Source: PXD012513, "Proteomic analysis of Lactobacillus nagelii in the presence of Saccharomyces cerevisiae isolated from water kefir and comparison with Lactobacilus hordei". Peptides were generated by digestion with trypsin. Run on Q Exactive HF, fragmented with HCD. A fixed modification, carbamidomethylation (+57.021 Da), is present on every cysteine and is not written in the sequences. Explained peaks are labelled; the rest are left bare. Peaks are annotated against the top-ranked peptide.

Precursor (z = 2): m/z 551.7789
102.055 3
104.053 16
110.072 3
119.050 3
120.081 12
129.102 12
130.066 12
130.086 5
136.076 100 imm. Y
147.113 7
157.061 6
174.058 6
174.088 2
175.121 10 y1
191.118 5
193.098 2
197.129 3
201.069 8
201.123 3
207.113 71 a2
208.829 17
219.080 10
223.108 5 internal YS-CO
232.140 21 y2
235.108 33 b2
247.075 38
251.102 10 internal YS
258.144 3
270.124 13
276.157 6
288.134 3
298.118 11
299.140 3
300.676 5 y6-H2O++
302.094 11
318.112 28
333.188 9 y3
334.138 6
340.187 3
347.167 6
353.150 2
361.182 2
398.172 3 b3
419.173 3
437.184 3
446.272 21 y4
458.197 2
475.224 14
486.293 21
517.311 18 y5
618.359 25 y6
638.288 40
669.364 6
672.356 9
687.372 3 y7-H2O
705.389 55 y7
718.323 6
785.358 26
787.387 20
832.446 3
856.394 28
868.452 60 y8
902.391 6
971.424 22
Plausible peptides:
1. AYYSTAITGR (99%)
Modifications: none | Molecular formula: C49H75N13O16 | Error: -2.0 ppm | Matched intensity: 49% | Bonds covered: 8 of 9 | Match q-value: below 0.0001 | From protein: dextransucrase (BSQ49_11535, A0A3S6QRM1) | Protein's organism: Liquorilactobacillus hordei | Measured neutral mass: 1101.543 Da | Order not shown by the fragments: A1-Y2
Looks chimeric with: MDAFYQDGR/2 at m/z 551.74, with b2 247.075, b3 318.112, y3 347.167, y4 475.224, y5 638.288, y6 785.358, y7 856.394, y8 971.424